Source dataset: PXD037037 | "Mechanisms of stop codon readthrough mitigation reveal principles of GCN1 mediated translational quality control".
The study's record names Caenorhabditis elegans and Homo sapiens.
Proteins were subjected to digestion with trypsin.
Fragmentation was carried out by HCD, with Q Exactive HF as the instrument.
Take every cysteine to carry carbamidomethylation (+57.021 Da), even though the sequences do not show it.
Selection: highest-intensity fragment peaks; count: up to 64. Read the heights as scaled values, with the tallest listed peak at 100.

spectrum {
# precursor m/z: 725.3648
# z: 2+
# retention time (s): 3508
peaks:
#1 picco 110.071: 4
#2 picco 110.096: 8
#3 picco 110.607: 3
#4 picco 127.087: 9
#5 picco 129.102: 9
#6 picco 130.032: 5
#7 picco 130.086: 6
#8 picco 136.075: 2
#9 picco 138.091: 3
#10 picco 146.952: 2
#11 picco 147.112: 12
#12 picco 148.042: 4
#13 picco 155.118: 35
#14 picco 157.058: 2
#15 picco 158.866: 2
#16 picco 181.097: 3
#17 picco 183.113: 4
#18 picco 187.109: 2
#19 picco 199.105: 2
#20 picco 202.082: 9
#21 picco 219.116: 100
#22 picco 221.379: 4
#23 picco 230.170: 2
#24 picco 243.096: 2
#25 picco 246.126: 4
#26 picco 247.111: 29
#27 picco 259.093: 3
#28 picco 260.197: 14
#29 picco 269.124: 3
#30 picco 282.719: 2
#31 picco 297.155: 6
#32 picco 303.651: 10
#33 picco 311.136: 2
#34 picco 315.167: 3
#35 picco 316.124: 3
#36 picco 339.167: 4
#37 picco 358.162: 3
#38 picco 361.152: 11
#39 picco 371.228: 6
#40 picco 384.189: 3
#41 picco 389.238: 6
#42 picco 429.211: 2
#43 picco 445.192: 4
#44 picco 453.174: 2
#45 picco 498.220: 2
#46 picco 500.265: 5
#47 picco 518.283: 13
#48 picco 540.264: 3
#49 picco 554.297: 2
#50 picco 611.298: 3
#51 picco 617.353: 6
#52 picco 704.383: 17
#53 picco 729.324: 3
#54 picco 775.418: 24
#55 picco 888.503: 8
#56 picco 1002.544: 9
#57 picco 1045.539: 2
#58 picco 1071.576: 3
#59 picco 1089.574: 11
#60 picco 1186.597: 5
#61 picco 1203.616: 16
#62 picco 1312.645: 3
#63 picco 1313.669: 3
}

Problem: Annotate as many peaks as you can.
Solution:
| m/z | ion |
|---|---|
| 147.112 | y1 +K |
| 260.197 | y2 +L |
| 389.238 | y3 +E |
| 518.283 | y4 +E |
| 617.353 | y5 +V |
| 704.383 | y6 +S |
| 775.418 | y7 +A |
| 888.503 | y8 +L |
| 1002.544 | y9 +N |
| 1089.574 | y10 +S |
| 1203.616 | y11 +N |
| 247.111 | b2 +M(+15.99)V |
| 361.152 | b3 +N |
| 129.102 | y1-H2O |
| 130.086 | y1-NH3 |
| 371.228 | y3-H2O |
| 500.265 | y4-H2O |
| 1071.576 | y10-H2O |
| 1186.597 | y11-NH3 |
| 183.113 | b2-CH4SO |
| 297.155 | b3-CH4SO |
| 384.189 | b4-CH4SO |
| 729.324 | b7-NH3 |
| 219.116 | a2 |
| 187.109 | int SV |
| 202.082 | int NS |
| 259.093 | int EE |
| 315.167 | int SNL |
| 316.124 | int NSN |
| 358.162 | int VEE |
| 429.211 | int NSNL |
| 445.192 | int SVEE |

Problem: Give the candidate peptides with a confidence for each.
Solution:
1. M(+15.99)VNSNLASVEELK (0.99)

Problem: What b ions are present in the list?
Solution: b2 and b3.

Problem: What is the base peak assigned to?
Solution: The peak at m/z 219.116 belongs to a2, i.e. the first 2 residues (MV), charge 1+, minus CO.

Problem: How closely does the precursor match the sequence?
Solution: Calculated m/z: 725.3663; error: -2.1 ppm.